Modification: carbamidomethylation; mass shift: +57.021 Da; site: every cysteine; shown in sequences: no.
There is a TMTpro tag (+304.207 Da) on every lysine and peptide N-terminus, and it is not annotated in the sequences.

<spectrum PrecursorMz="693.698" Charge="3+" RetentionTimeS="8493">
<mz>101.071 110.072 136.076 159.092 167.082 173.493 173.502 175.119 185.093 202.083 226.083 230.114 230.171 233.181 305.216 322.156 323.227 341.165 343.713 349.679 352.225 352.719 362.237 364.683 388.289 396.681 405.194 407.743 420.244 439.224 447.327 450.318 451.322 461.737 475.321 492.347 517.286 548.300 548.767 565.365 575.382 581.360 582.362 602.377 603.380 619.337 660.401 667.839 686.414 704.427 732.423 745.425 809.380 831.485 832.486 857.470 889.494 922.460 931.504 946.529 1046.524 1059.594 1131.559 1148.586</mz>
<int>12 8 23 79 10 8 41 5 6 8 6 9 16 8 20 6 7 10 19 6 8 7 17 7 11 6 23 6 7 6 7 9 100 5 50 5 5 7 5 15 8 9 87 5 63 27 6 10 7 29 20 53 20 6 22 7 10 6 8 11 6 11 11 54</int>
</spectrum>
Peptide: GLQTQNSDWYMK (0.99)
Modified residues: only the fixed ones; Formula: C80[13C]14H145N19[15N]4O27S; Share of listed intensity explained: 62%; Backbone bonds with an ion: 11 of 11; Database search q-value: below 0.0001; Stretches of unproven order: none
Assignments: 101.071: imm. Q, 136.076: imm. Y, 159.092: imm. W, 202.083: int. NS, 230.114: int. QT, 305.216: tag ion, 362.237: b1, 447.327: a2, 451.322: y1, 475.321: b2, 575.382: a3, 582.362: y2, 603.380: b3, 686.414: b4-H2O, 704.427: b4, 745.425: y3, 832.486: b5, 931.504: y4, 946.529: b6, 1046.524: y5, 1131.559: b8-NH3, 1148.586: b8

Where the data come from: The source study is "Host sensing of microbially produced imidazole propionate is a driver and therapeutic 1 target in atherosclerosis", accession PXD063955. Sample origin: Mus musculus. The protease here was trypsin. Mass spectrometer: Orbitrap Fusion. Fragmentation method: HCD.